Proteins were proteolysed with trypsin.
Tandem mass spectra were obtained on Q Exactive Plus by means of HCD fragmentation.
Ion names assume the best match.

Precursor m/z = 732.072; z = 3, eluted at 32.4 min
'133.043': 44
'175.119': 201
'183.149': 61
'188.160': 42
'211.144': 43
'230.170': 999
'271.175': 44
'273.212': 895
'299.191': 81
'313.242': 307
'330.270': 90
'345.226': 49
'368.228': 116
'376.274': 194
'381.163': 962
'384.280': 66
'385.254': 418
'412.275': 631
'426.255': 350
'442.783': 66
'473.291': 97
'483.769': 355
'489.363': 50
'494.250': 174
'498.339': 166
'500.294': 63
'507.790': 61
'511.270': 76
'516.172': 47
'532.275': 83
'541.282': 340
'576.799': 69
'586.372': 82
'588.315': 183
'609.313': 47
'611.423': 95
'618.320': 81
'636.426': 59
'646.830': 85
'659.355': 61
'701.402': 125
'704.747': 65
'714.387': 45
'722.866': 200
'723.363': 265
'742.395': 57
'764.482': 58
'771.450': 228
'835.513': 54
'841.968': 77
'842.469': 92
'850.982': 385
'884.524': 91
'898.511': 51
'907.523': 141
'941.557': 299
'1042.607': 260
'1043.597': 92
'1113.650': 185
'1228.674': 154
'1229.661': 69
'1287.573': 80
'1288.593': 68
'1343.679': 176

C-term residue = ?
Arginine, symbol R.

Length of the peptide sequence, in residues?
15 residues.

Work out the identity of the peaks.
175.119: y1 +R, 385.254: y3 +PL, 498.339: y4 +L, 611.423: y5 +L, 771.450: y6 +C[+57.0215], 941.557: y8 +GL, 1042.607: y9 +T, 1113.650: y10 +A, 1228.674: y11 +D, 850.982: y13^2+ +K[+229.1629]D, 907.523: y14^2+ +I, 381.163: b1 +[+229.1629]-C[+47.9847], 494.250: b2 +I, 426.255: b3^2+ +K[+229.1629], 483.769: b4^2+ +D, 541.282: b5^2+ +D, 576.799: b6^2+ +A, 271.175: y2-NH3, 368.228: y3-NH3, 841.968: y13-H2O^2+, 842.469: y13-NH3^2+, 898.511: y14-H2O^2+, 532.275: b5-H2O^2+, 618.320: b7-H2O^2+, 646.830: b8-H2O^2+, 183.149: int LP-CO, 211.144: int LP, 473.291: int K[+229.1629]D, 586.372: int IK[+229.1629]D, 588.315: int K[+229.1629]DD, 659.355: int K[+229.1629]DDA, 701.402: int IK[+229.1629]DD, 133.043: immonium C(cam), 230.170: intact tag

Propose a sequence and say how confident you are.
[+229.1629]-C[+47.9847]IK[+229.1629]DDATGLC[+57.0215]LLPLR
Probability: 0.90

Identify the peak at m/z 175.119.
That's y1 at m/z 175.119, in other words the last residue (R), charge 1+.